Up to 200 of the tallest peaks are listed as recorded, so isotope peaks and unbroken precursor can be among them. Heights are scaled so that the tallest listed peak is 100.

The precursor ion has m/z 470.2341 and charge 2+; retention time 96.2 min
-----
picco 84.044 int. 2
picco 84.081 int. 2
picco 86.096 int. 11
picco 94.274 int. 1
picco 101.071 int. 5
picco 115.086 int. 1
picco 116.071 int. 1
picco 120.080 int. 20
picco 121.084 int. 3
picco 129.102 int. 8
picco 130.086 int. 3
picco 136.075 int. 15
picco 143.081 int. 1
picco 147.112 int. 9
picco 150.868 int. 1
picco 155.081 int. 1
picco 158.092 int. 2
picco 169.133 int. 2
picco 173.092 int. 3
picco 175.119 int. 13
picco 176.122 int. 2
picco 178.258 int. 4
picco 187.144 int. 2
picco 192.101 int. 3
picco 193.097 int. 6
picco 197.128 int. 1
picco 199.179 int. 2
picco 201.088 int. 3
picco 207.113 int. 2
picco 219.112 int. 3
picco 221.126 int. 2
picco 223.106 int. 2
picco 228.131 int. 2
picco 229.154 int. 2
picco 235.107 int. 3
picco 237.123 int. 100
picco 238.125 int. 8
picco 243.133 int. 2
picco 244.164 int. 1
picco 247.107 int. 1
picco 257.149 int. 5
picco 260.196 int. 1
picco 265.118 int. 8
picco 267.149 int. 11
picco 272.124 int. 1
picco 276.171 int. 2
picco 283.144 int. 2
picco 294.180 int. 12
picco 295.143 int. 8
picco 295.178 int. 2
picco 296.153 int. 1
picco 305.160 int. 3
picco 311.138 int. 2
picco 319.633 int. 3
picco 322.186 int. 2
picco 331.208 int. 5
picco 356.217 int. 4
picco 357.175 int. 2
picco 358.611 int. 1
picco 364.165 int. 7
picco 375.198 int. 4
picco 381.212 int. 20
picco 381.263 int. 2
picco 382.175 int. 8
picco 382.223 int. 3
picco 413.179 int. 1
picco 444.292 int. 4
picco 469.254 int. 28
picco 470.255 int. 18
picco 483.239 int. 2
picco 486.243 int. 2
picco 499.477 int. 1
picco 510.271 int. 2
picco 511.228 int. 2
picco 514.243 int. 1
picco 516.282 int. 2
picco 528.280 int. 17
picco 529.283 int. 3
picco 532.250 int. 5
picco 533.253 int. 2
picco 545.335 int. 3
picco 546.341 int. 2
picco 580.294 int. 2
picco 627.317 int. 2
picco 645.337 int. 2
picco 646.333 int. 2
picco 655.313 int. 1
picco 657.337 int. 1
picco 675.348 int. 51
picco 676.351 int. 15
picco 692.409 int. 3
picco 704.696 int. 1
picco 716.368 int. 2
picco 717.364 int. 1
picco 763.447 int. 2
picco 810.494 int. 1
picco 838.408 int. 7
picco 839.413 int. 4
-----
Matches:
  TYFFSFK (high, 99%)
Chemical formula: C49H62N8O11
Mass error: -0.2 ppm
Bond coverage: 6 of 6
Observed mass: 938.454 Da
Order taken from the database: none
Fragment ions: a2 at 237.123, y5 at 675.348, y3 at 381.212, imm F at 120.080, y4 at 528.280, y5 isotope at 676.351, imm Y at 136.075, y2 at 294.180, internal FF-CO at 267.149, y1 at 147.112, a2 isotope at 238.125, internal FFS at 382.175, internal FF at 295.143, y1-H2O at 129.102, b2 at 265.118, internal FFS-H2O at 364.165, y6 at 838.408, y6 isotope at 839.413, y1-NH3 at 130.086, imm F isotope at 121.084, internal FS at 235.107, y4 isotope at 529.283, internal YF-CO at 283.144, internal FS-CO at 207.113, y2-H2O at 276.171, imm K-NH3 at 84.081, internal YF at 311.138, y4-H2O at 510.271, y5-H2O at 657.337, b2-H2O at 247.107

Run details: Recorded for this sample: organism: Saccharomyces cerevisiae. Protein cleavage by trypsin. How were the ions fragmented? By HCD.